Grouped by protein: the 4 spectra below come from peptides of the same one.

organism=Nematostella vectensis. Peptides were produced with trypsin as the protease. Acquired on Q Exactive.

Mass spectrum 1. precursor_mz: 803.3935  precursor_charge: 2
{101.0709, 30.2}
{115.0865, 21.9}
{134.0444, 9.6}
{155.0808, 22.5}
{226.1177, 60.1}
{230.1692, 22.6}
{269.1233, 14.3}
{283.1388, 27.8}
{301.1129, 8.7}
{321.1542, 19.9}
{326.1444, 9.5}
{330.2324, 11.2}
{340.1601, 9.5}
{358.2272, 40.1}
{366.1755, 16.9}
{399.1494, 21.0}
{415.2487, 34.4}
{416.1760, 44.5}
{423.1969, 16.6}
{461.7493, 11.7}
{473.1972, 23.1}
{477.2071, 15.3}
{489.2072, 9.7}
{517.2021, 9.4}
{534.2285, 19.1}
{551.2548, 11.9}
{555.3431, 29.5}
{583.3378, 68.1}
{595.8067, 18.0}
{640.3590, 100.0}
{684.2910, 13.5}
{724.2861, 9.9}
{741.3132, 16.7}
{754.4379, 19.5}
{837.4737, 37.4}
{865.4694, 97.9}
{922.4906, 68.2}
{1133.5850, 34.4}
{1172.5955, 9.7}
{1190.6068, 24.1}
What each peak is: y1 +D at 134.0444, y4 +PQG at 416.1760, y5 +G at 473.1972, y7 +PN at 684.2910, y8 +G at 741.3132, b1 +[TMT6plex]-Q at 358.2272, b2 +G at 415.2487, b4 +PA at 583.3378, b5 +G at 640.3590, b7 +PQ at 865.4694, b8 +G at 922.4906, b10 +PN at 1133.5850, b11 +G at 1190.6068, y3-H2O at 301.1129, y4-NH3 at 399.1494, y8-NH3 at 724.2861, b11-H2O at 1172.5955, a1 at 330.2324, a4 at 555.3431, a7 at 837.4737, GP internal at 155.0808, PQ internal at 226.1177, GPN internal at 269.1233, GPQ internal at 283.1388, GPNG internal at 326.1444, GPQG internal at 340.1601, PNGP internal at 366.1755, PQGPNG internal at 551.2548, immonium Q at 101.0709, tag ion at 230.1692
Peptide: [TMT6plex]-QGPAGPQGPNGPQGD
Probability correct: 0.99
Close rivals: none close

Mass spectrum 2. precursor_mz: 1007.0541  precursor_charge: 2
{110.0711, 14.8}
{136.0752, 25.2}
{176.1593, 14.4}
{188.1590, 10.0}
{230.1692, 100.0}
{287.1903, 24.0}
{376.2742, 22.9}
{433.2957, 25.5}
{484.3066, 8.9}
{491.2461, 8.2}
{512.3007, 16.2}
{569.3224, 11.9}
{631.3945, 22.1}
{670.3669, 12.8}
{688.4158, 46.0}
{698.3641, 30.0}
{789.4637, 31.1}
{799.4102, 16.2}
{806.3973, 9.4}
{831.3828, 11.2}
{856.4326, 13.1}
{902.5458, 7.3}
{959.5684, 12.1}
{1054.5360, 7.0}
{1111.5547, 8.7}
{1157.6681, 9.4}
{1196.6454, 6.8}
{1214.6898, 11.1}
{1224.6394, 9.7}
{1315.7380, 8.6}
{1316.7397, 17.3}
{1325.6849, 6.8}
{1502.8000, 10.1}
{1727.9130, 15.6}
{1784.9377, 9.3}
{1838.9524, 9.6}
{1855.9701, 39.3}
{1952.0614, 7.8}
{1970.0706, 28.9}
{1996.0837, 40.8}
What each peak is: y1 +K[TMT6plex] at 376.2742, y2 +G at 433.2957, y4 +PT at 631.3945, y5 +G at 688.4158, y6 +T at 789.4637, y7 +L at 902.5458, y8 +G at 959.5684, y10 +PT at 1157.6681, y11 +G at 1214.6898, y12 +T at 1315.7380, b1 +[TMT6plex]-G at 287.1903, b3 +PQ at 512.3007, b4 +G at 569.3224, b5 +E at 698.3641, b6 +T at 799.4102, b7 +G at 856.4326, b9 +PT at 1054.5360, b10 +G at 1111.5547, b11 +L at 1224.6394, b12 +T at 1325.6849, a3 at 484.3066, a5 at 670.3669, a11 at 1196.6454, tag ion at 230.1692
Peptide: [TMT6plex]-GPQGETGPTGLTGPTGK[TMT6plex]
Probability correct: 0.99
Close rivals: none close

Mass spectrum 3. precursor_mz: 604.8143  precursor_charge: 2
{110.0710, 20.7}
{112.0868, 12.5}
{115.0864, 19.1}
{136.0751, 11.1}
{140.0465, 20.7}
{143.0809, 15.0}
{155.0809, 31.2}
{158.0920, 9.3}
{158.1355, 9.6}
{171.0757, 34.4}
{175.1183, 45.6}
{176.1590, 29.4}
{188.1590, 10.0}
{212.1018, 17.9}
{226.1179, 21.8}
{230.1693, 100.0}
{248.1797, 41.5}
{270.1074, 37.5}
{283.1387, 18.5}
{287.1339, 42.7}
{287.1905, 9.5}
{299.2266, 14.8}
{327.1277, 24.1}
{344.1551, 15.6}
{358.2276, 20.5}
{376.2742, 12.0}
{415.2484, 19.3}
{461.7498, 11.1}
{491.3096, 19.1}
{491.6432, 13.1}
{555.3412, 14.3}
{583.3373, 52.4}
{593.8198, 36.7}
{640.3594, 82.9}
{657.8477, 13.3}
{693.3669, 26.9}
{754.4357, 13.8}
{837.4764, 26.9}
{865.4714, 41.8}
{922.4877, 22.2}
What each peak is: y3 +PNG at 287.1339, y4 +G at 344.1551, b1 +[TMT6plex]-Q at 358.2276, b2 +G at 415.2484, b4 +PA at 583.3373, b5 +G at 640.3594, b7 +PQ at 865.4714, b8 +G at 922.4877, y3-NH3 at 270.1074, y4-NH3 at 327.1277, a4 at 555.3412, a7 at 837.4764, GPA internal at 226.1179, GPQ internal at 283.1387, tag ion at 230.1693
Peptide: [TMT6plex]-QGPAGPQGPNG
Probability correct: 0.99
Close rivals: none close

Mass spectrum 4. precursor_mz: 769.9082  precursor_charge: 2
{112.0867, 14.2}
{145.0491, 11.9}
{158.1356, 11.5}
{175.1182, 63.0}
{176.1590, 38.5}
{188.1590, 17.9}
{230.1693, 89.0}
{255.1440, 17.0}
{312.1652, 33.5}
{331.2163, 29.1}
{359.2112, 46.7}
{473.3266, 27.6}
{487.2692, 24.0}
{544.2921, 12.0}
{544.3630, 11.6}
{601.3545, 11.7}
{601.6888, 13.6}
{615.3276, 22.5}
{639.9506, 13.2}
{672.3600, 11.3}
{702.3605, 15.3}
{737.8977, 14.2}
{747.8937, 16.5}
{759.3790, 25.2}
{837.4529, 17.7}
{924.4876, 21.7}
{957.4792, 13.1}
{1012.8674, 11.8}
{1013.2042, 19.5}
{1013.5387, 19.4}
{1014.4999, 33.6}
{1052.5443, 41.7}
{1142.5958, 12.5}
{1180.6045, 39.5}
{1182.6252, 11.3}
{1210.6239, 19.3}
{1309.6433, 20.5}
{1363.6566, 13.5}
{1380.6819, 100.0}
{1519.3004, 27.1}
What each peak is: y1 +R at 175.1182, y9 at 837.4529, y10 +S at 924.4876, y12 +GA at 1052.5443, y13 +Q at 1180.6045, b1 +[TMT6plex]-E at 359.2112, b2 +Q at 487.2692, b3 +G at 544.2921, b4 +A at 615.3276, b5 +S at 702.3605, b6 +G at 759.3790, b8 +PT at 957.4792, b9 +G at 1014.4999, b11 +PV at 1210.6239, y2-NH3 at 255.1440, y3-NH3 at 312.1652, a1 at 331.2163, a11 at 1182.6252, immonium R-NH3 at 112.0867, tag ion at 230.1693
Peptide: [TMT6plex]-EQGASGPTGPVGPR
Probability correct: 0.99
Close rivals: none close

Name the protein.
Uncharacterized protein (NEMVEDRAFT_v1g204742, A7S046).

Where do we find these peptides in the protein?
GPQGETGPTGLTGPTGK (642-658), EQGASGPTGPVGPR (791-804), QGPAGPQGPNG (1056-1066), QGPAGPQGPNGPQGD (1056-1070).

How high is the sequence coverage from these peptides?
Residue count: 46 covered of 1400 total (3%).